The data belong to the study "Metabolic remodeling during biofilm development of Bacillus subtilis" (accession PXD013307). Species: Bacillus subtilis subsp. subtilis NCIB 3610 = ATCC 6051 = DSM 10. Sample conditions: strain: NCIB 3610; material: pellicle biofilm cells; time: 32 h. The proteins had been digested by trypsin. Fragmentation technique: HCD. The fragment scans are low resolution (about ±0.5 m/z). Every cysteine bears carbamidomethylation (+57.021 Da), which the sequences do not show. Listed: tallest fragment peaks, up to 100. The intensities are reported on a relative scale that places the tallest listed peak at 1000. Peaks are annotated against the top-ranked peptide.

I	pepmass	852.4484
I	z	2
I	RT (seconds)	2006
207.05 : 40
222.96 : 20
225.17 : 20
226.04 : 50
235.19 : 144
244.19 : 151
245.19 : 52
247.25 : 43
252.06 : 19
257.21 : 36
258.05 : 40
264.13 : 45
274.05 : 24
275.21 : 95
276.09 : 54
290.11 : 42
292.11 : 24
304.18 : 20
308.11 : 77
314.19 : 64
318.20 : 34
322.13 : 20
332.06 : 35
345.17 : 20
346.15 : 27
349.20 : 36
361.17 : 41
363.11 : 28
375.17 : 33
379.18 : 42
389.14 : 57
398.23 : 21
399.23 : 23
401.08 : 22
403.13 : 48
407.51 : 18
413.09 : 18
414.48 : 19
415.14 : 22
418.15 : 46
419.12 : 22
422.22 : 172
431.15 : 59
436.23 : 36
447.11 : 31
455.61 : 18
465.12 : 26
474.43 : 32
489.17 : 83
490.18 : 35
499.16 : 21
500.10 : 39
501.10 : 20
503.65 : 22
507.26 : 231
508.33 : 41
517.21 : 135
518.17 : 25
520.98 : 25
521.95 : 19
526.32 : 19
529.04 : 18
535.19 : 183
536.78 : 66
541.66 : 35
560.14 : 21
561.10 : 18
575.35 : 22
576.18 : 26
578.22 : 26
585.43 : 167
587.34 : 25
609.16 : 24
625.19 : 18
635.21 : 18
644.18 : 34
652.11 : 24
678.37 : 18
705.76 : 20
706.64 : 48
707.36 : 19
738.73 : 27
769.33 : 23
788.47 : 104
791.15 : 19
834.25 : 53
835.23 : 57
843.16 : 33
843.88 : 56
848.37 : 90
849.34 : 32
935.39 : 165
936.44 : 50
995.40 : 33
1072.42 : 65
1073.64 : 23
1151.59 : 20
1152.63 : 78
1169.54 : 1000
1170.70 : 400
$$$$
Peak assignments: 304.18 (y2+ +ER), 587.34 (y5+ +LGL), 848.37 (y8+ +GFG), 935.39 (y9+ +S), 1072.42 (y10+ +H), 1169.54 (y11+ +P), 585.43 (y11++), 788.47 (y15++), 292.11 (b2+ +KY), 349.20 (b3+ +G), 436.23 (b4+ +S), 535.19 (b5+ +V), 769.33 (b7+ +PH), 399.23 (y3-H2O+), 274.05 (b2-H2O+), 275.21 (b2-NH3+), 332.06 (b3-NH3+), 418.15 (b4-H2O+), 517.21 (b5-H2O+), 264.13 (a2+), 507.26 (a5+), 849.34 (y8+ isotope), 936.44 (y9+ isotope), 1170.70 (y11+ isotope)
Suggested sequence: KYGSVPHSGFGLGLER
Est. probability: 99%
Modified residues: none
Monoisotopic mass: 1702.8791 Da
Error: +1.8 ppm
Intensity explained: 51%
Backbone bonds with an ion: 10 of 15
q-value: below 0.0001
Protein match: Asparagine--tRNA ligase (asnS, P39772)
Location: 389-404
Order taken from the database: G9-G11, L12-L14, E15-R16